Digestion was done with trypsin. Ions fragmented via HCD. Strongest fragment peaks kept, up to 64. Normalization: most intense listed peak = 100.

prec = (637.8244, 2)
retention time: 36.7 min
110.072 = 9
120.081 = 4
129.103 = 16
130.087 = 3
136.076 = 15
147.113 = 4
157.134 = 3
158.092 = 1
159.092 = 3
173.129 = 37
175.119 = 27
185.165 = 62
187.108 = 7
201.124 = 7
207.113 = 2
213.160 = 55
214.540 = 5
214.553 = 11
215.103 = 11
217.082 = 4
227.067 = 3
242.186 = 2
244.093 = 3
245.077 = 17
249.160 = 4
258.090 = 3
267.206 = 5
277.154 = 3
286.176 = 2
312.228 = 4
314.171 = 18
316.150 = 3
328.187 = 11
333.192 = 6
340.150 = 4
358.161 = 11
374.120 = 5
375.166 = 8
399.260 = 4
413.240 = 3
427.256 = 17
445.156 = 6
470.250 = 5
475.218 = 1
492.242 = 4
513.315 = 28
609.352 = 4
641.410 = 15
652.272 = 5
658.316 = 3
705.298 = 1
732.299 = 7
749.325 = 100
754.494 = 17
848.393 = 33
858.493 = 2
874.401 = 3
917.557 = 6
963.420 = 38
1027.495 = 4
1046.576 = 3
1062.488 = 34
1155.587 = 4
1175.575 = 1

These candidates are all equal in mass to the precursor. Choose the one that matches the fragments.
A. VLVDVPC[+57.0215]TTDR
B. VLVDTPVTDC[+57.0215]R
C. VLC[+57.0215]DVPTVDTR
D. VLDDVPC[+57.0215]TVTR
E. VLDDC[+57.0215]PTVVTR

Answer: A

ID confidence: 99%
Labelled peaks: y1-NH3 at 158.092, y1 at 175.119, a2 at 185.165, internal-VD-CO at 187.108, b2 at 213.160, internal-VD at 215.103, internal-TD at 217.082, internal-PC[+57.0215] at 258.090, b3 at 312.228, internal-VDV at 314.171, internal-LVD at 328.187, y6^2+ at 375.166, a4 at 399.260, b4 at 427.256, y4-NH3 at 475.218, y4 at 492.242, y5 at 652.272, y6-NH3 at 732.299, y6 at 749.325, y7 at 848.393, y8 at 963.420, y9 at 1062.488, y10 at 1175.575